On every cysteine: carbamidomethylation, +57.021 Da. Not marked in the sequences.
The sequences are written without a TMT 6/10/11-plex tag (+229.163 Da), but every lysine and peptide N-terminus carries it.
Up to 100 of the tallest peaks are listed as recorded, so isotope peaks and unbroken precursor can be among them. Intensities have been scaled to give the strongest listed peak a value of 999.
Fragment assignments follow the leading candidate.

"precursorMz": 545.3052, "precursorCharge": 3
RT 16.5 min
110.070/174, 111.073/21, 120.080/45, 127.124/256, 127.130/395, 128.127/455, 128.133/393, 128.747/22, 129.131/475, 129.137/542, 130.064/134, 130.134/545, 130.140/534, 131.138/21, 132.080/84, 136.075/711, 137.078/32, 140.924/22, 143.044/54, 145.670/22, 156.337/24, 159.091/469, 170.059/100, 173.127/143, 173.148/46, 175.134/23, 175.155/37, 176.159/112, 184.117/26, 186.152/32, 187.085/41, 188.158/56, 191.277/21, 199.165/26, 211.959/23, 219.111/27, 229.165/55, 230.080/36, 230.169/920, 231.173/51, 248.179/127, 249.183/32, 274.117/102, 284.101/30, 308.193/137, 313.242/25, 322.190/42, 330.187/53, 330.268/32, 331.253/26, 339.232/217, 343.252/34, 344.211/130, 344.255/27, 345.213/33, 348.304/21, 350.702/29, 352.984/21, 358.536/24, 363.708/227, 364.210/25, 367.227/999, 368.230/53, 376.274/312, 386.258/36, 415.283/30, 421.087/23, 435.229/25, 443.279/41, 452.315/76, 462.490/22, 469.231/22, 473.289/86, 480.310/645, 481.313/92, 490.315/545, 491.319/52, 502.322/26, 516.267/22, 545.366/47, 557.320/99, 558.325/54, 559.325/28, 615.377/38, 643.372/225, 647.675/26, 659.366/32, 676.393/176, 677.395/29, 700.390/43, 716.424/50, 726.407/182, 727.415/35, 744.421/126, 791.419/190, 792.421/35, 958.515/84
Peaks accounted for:
y(1) +K	376.274
y(2) +N	490.315
y(3) +W	676.393
y(4) +D	791.419
b(1) +H	367.227
b(1)(2+)	184.117
b(2) +L	480.310
b(3) +Y	643.372
b(3)(2+)	322.190
b(4) +T	744.421
b(6) +VD	958.515
y(2)-NH3	473.289
y(3)-NH3	659.366
y(3)-NH3(2+)	330.187
b(4)-H2O	726.407
b(4)-H2O(2+)	363.708
a(1)	339.232
a(2)	452.315
a(3)	615.377
a(4)	716.424
Imm-H	110.070
Imm-Y	136.075
Imm-W	159.091
tag ion	230.169
reporter ion	127.124
reporter ion	127.130
reporter ion	128.127
reporter ion	128.133
reporter ion	129.131
reporter ion	129.137
reporter ion	130.134
reporter ion	130.140
reporter ion	131.138
Imm-H 13C	111.073
Imm-Y 13C	137.078
tag ion 13C	231.173
b(4)-H2O(2+) 13C	364.210
b(1) 13C	368.230
b(2) 13C	481.313
y(2) 13C	491.319
y(3) 13C	677.395
b(4)-H2O 13C	727.415
y(4) 13C	792.421
Suggested sequence: HLYTVDWNK (99%)
Mods: only the fixed ones
Chemical formula: C71[13C]8H118N16[15N]2O19
Monoisotopic mass: 1632.9030 Da
Matched intensity: 81%
Backbone bonds with an ion: 8 of 8
Order taken from the database: none

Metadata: Digestion protease: trypsin. Fragmented using HCD.